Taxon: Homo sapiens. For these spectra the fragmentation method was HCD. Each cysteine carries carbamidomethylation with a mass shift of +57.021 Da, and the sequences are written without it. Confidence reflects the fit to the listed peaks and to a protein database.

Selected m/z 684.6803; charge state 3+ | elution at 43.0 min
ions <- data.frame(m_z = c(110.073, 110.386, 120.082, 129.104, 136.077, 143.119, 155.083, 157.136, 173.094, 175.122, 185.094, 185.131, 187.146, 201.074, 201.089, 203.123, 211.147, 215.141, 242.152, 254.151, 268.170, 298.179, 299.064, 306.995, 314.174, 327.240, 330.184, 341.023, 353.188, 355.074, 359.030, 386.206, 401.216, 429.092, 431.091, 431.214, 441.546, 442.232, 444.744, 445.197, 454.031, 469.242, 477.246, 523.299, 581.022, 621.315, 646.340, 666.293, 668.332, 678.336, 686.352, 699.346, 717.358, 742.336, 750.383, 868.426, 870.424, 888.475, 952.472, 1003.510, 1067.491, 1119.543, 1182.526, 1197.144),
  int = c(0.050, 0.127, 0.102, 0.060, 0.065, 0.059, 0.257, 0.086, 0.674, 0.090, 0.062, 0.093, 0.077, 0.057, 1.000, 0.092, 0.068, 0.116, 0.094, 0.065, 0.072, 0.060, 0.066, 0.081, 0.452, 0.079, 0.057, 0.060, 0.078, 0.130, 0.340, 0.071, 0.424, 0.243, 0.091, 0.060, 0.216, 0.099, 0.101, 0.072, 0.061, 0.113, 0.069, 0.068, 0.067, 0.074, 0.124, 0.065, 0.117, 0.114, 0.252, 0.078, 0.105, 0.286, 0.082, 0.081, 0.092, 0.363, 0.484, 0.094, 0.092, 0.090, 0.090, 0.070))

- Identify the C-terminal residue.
  Residue: arginine (R).

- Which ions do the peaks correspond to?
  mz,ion
110.073,imm H
157.136,LA-CO internal
173.094,a2
175.122,y1
185.131,LA internal
187.146,IT-CO internal
201.089,b2
211.147,PL internal
215.141,IT internal
242.152,LAG internal
268.170,PLG internal
314.174,b3
401.216,y3
431.214,TTLD internal
442.232,b5
445.197,TLDD internal
621.315,y5-CH4SO
678.336,y6-CH4SO
742.336,y6
888.475,y8-CH4SO
952.472,y8
1067.491,y9
1182.526,y10

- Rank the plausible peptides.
  AELAGITTLDDPLGHM[Oxidation]PER (99%)

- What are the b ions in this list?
  b2, b3 and b5.

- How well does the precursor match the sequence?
  With a calculated m/z of 684.6737, the error comes to +9.6 ppm.

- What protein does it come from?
  Myeloid differentiation primary response protein MyD88 (MYD88, Q99836), residues 142 to 160.

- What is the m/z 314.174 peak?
  m/z 314.174 is identified as b3, representing the first 3 residues (AEL), charge 1+.